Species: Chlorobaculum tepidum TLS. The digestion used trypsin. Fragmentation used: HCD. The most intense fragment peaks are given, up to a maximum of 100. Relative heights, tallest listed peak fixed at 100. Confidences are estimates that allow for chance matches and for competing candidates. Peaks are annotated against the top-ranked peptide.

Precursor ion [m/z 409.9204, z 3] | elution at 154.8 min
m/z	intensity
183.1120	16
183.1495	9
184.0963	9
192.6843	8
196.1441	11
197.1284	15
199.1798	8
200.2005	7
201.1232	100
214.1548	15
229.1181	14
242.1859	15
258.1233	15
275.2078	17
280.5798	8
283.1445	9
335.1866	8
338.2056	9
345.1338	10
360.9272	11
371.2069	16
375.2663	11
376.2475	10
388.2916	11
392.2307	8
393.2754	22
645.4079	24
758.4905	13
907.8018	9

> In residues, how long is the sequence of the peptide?
Number of residues: 10.

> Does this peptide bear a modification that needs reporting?
The answer is no.

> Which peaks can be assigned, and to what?
y2 +KK 275.21
y3 +L 388.29
y5 +AW 645.41
y6 +I 758.49
b2 +DL 229.12
a2 201.12
internal LK 242.19
internal AW 258.12
internal IAW 371.21

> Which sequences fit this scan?
DLQLIAWLKK
Assignment confidence: very high

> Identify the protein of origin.
Dihydroorotase (pyrC, Q8KDK5), residues 221 to 230.

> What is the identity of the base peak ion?
The identity of the m/z 201.1232 peak is a2: the first 2 residues (DL), charge 1+, minus CO.